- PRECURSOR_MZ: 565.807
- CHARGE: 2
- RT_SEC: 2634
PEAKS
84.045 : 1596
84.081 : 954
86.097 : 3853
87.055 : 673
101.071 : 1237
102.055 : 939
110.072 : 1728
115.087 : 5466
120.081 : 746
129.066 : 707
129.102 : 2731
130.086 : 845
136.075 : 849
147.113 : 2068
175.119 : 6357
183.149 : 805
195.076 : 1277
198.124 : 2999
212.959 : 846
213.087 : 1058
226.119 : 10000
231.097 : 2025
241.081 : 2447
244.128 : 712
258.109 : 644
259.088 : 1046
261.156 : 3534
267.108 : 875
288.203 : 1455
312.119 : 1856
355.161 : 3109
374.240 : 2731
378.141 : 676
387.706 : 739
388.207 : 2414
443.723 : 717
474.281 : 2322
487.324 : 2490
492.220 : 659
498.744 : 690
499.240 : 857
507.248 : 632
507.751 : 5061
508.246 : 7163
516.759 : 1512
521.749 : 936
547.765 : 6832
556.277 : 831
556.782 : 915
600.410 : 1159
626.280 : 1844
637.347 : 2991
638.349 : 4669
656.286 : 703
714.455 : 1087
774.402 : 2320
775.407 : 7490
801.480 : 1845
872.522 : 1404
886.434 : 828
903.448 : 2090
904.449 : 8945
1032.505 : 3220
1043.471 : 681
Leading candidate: EEASNLLLNK (0.70) / EEASNILLNK (0.30)
Precursor neutral mass: 1129.599 Da
Labelled peaks for the leading candidate:
| m/z | ion |
|---|---|
| 86.10 | imm L/I |
| 261.16 | y(2) |
| 129.10 | y(1)-H2O |
| 374.24 | y(3) |
| 487.32 | y(4) |
| 241.08 | b(2)-H2O |
| 147.11 | y(1) |
| 231.10 | a(2) |
| 312.12 | b(3)-H2O |
| 801.48 | y(7) |
| 626.28 | b(6)-H2O |
| 84.05 | imm E-H2O |
| 872.52 | y(8) |
| 600.41 | y(5) |
| 714.46 | y(6) |
| 259.09 | b(2) |
| 84.08 | imm K-NH3 |
| 102.06 | a(1) |
| 130.09 | y(1)-NH3 |
| 244.13 | y(2)-NH3 |
| 87.06 | imm N |

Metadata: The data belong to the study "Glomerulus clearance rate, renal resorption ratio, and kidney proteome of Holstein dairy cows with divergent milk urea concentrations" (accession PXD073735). The material is from Bos taurus. Conditions of this sample: strain: German Holstein; material: kidney cortex and medulla; medium: total mixed ration, 15% crude protein. Digestion enzyme: trypsin. Source instrument: Q Exactive HF.